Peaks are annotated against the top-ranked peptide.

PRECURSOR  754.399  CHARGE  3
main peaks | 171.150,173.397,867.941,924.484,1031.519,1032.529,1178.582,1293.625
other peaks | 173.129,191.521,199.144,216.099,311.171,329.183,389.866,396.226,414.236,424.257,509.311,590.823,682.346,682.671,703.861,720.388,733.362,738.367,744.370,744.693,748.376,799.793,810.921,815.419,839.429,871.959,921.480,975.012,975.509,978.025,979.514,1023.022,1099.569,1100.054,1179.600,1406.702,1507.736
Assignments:
  1031.52 y9
  1178.58 y10
  1293.63 y11
  1406.70 y12
  703.86 y12^2
  1507.74 y13
  810.92 y14^2
  839.43 y15^2
  867.94 y16^2
  924.48 y17^2
  975.01 y18^2
  199.14 b2
  414.24 b4
  744.37 y6-18
  815.42 y7-18
  1023.02 y19-18^2
  396.23 b4-18
  509.31 b5-18
  171.15 a2
  216.10 internal NT
  311.17 internal NTL-18
  329.18 internal NTL
  975.51 y18^2 M+1
  1032.53 y9 M+1
Likeliest peptide: VVNTLGGITIDFPTALKDHYS (high, 99%)
Theoretical neutral mass: 2260.1739 Da
Intensity explained: 67%
Backbone bonds with an ion: 11 of 20
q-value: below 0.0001
Species: Ferrimicrobium acidiphilum
Termini: one end was not made by the enzyme
Order not fixed by the main ion series: P13-S21

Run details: Sample from Ferrimicrobium acidiphilum DSM 19497. Conditions of this sample: run type: fraction series; strain: DSM 19497; material: cells; fraction: basic reverse phase fraction 04. The peptides result from digestion with trypsin. Instrument used: Orbitrap Fusion. Fragmentation used: HCD.